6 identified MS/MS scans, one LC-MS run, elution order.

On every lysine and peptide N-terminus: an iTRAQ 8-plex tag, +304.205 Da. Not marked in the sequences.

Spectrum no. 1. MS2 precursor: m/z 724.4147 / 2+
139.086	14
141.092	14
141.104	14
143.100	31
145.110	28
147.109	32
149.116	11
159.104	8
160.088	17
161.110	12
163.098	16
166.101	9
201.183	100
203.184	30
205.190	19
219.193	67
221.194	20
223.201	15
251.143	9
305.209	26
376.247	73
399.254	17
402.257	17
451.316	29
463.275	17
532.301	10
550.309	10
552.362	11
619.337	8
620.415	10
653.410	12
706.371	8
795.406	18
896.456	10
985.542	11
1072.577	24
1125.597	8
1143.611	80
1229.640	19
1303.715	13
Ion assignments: 451.32 y1 +K, 552.36 y2 +T, 653.41 y3 +T, 985.54 y7, 1072.58 y8 +S, 376.25 b1 +A, 463.28 b2 +S, 550.31 b3 +S, 795.41 b6 +SSA, 896.46 b7 +T, 532.30 b3-H2O, 619.34 b4-H2O, 706.37 b5-H2O, 305.21 tag ion
Peptide call: ASSSSATTK, almost certain, 99%
Order not shown by the fragments: S4-A6

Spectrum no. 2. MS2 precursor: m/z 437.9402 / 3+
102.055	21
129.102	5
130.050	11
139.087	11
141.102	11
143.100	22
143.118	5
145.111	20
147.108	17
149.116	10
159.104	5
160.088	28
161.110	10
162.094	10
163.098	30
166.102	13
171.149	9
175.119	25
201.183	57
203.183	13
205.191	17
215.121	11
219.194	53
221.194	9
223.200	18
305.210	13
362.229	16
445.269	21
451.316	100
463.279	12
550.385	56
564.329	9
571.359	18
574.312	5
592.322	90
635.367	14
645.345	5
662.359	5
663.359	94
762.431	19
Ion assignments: 451.32 y1 +K, 550.39 y2 +V, 362.23 b1 +G, 463.28 b2 +T, 592.32 b3 +E, 663.36 b4 +A, 762.43 b5 +V, 445.27 b2-H2O, 574.31 b3-H2O, 645.35 b4-H2O, 564.33 a3, 635.37 a4, 102.06 imm(E), 305.21 tag ion
Peptide call: GTEAVVK, almost certain, 99%
Order not shown by the fragments: none

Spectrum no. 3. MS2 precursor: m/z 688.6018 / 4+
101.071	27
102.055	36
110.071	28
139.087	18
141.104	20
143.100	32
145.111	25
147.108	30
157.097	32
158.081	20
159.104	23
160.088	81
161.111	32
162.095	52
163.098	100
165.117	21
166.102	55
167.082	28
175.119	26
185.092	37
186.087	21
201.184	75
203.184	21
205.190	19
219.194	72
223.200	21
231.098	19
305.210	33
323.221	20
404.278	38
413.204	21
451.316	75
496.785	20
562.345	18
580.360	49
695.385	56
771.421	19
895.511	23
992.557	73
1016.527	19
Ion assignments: 451.32 y1 +K, 580.36 y2 +E, 695.39 y3 +D, 895.51 y5 +SL, 992.56 y6 +P, 496.79 y6 2+, 404.28 b1 +V, 771.42 b4 +THE, 1016.53 b7 +SSA, 562.35 y2-H2O, 413.20 internal-PSLD, 101.07 imm(Q), 102.06 imm(E), 110.07 imm(H), 305.21 tag ion
Peptide call: VTHESSAQEGQTEAPSLDEK, highly likely, 90%
Order not shown by the fragments: T2-E4, S5-A7, Q8-A14, S16-L17

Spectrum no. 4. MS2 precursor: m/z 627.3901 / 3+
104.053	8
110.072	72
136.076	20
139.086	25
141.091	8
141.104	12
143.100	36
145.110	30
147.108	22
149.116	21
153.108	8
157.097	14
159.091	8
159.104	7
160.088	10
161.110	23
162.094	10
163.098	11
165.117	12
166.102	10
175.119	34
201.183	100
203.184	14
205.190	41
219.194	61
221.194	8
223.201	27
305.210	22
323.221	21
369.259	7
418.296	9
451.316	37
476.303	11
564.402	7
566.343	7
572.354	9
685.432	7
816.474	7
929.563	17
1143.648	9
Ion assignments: 175.12 y1 +R, 572.35 y5, 685.43 y6 +L, 816.47 y7 +M, 929.56 y8 +L, 1143.65 y10 +VD, 369.26 b1 2+ +K, 476.30 b3 2+ +VD, 104.05 imm(M), 305.21 tag ion
Peptide call: KVDLMLGINLR, highly likely, 90%
Order not shown by the fragments: V2-D3, G7-L10

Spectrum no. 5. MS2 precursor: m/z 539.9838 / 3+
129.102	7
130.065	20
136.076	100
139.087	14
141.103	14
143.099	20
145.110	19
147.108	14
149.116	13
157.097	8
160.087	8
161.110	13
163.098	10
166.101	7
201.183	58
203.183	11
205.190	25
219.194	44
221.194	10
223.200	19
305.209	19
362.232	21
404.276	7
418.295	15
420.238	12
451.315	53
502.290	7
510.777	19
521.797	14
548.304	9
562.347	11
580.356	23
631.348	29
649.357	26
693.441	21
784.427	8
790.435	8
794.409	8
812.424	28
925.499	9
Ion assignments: 451.32 y1 +K, 580.36 y2 +E, 693.44 y3 +L, 362.23 b1 +G, 548.30 b2 +W, 649.36 b3 +T, 812.42 b4 +Y, 925.50 b5 +I, 562.35 y2-H2O, 631.35 b3-H2O, 794.41 b4-H2O, 784.43 a4, 136.08 imm(Y), 305.21 tag ion
Peptide call: GWTYILEK, almost certain, 99%
Order not shown by the fragments: none

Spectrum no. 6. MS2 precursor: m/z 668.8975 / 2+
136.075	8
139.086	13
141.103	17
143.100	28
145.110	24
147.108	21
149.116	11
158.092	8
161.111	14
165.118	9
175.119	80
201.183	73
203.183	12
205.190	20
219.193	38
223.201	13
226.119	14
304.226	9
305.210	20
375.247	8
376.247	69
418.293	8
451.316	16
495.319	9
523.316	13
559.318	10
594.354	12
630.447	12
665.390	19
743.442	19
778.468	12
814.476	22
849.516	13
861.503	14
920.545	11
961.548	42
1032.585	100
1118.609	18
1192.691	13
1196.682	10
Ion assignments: 175.12 y1 +R, 559.32 y5, 743.44 y7 +AL, 814.48 y8 +A, 961.55 y9 +F, 376.25 b1 +A, 523.32 b2 +F, 594.35 b3 +A, 665.39 b4 +A, 778.47 b5 +L, 849.52 b6 +A, 920.55 b7 +A, 158.09 y1-NH3, 495.32 a2, 305.21 tag ion
Peptide call: AFAALAALER, almost certain, 99%
Order not shown by the fragments: L8-E9

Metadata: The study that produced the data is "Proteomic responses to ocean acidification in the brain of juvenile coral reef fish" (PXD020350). Sampled organism(s): Acanthochromis polyacanthus. Experimental condition: material: whole brain; time: juvenile, 5 weeks old; extract: protein, tryptic peptides, SCX fractionated; mixed channels: control and elevated CO2 (short-term, long-term, inter-generational) for sensitive and tolerant parental phenotypes. Digestion: trypsin. The instrument used was Q Exactive HF.